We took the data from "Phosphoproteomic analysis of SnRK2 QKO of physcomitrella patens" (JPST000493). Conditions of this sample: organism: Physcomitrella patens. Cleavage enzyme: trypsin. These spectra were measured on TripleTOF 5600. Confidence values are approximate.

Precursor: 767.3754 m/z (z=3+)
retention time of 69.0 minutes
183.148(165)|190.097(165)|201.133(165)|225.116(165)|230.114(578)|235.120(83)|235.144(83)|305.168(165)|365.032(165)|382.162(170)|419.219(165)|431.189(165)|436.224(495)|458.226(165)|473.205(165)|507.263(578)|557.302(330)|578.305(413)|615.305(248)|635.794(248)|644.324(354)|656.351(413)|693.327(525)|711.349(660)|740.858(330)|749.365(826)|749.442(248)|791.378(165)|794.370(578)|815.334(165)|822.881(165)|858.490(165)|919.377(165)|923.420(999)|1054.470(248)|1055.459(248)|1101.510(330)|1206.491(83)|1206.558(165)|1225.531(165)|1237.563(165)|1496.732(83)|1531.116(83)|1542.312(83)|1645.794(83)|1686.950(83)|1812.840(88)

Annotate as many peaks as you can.
y8 923.420
internal-TQ 230.114
y4 507.263
y7 794.370
y6 693.327
y3 436.224
y5 578.305
b6 656.351
b5 557.302
y9 1054.470
b4 458.226
y15++ 822.881
y11-NH3 1225.531

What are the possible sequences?
#1 DITQVVTTSLSTMETDAANFR: 0.99

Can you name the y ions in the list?
y3, y4, y5, y6, y7, y8, y9 and y15.

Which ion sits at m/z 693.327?
You are looking at y6 at m/z 693.327, which corresponds to the last 6 residues (DAANFR), charge 1+.